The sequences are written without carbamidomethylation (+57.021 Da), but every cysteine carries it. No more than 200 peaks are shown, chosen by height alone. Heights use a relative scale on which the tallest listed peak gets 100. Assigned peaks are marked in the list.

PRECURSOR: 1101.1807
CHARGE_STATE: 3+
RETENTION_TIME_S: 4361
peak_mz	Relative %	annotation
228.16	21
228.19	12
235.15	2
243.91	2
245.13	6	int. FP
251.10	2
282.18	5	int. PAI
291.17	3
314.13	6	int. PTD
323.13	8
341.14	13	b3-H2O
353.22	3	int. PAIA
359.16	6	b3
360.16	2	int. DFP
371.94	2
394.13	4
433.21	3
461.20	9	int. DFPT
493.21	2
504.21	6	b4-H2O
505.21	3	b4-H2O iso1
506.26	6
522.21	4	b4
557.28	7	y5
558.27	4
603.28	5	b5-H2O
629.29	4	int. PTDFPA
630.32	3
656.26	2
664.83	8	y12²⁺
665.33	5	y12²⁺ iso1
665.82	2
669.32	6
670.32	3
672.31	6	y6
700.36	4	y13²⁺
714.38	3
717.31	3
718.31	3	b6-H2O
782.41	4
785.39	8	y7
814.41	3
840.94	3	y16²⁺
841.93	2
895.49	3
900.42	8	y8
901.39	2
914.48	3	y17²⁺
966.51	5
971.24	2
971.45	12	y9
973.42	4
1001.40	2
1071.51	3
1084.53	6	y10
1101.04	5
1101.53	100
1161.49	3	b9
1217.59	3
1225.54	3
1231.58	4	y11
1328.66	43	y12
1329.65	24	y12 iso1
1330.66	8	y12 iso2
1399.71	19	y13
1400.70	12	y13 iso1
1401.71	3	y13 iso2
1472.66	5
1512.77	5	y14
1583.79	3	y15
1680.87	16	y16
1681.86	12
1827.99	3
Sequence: ETQYVDYDFPTDFPAIAPFLADIDTSHGR
Conf.: confident
Modifications: none | Calculated mass: 3300.5251 Da | Share of listed intensity explained: 53% | Bonds covered: 16 of 28 | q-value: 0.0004 | Protein match: Nidogen-2 (NID2, Q14112) | Position in protein: 91-119 | Order not shown by the fragments: E1-Q3, V5-F9, P10-D12, T25-R29

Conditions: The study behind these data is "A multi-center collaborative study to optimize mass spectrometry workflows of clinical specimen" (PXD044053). Source species: Homo sapiens. Protease: trypsin. The experiment used HCD for fragmentation.